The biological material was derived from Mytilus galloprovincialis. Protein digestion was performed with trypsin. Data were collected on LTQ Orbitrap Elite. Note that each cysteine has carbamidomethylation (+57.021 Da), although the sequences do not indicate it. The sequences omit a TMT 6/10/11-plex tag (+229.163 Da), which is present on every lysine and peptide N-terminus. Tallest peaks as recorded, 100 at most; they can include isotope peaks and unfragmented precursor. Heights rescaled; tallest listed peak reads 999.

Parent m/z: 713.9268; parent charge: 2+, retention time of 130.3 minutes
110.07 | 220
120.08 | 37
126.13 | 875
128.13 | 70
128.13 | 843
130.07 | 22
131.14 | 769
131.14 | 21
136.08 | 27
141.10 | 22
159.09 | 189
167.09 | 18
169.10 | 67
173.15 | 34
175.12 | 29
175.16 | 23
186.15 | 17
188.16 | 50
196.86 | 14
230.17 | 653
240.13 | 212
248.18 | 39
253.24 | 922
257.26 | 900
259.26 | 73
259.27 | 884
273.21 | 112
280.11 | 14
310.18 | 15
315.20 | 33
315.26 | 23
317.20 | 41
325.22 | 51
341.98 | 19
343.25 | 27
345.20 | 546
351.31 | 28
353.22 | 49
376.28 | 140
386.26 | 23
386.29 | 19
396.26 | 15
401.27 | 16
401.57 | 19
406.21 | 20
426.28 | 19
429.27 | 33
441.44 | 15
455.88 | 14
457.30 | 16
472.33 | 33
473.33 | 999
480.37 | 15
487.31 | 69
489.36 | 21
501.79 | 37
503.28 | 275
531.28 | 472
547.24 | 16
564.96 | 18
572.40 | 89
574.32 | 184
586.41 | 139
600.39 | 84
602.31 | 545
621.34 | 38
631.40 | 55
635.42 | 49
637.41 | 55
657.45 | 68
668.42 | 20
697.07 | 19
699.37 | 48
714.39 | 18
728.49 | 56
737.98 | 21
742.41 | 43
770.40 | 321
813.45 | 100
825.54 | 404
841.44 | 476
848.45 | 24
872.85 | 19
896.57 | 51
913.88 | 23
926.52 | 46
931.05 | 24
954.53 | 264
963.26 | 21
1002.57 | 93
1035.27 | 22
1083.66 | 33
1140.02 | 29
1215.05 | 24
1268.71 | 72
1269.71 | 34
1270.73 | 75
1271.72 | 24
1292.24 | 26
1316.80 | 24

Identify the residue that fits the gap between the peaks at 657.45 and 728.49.
Subtraction gives 71.04, which matches the residue mass of alanine (A) (71.04).

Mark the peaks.
376.28 y1 +K; 473.33 y2 +P; 586.41 y3 +L; 657.45 y4 +A; 728.49 y5 +A; 825.54 y6 +P; 896.57 y7 +A; 345.20 b1 +D; 531.28 b2 +W; 602.31 b3 +A; 699.37 b4 +P; 770.40 b5 +A; 841.44 b6 +A; 954.53 b7 +L; 317.20 a1; 503.28 a2; 574.32 a3; 742.41 a5; 813.45 a6; 926.52 a7; 141.10 internal AP-28; 169.10 internal AP; 240.13 internal APA; 353.22 internal PAAL; 159.09 immonium W; 230.17 intact tag; 126.13 tag reporter; 128.13 tag reporter; 128.13 tag reporter; 131.14 tag reporter; 131.14 tag reporter

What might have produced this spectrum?
DWAPAALPK
Posterior probability: 0.99
Also possible: none

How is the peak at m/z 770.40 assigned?
Assignment for m/z 770.40: b5, i.e. the first 5 residues (DWAPA), charge 1+.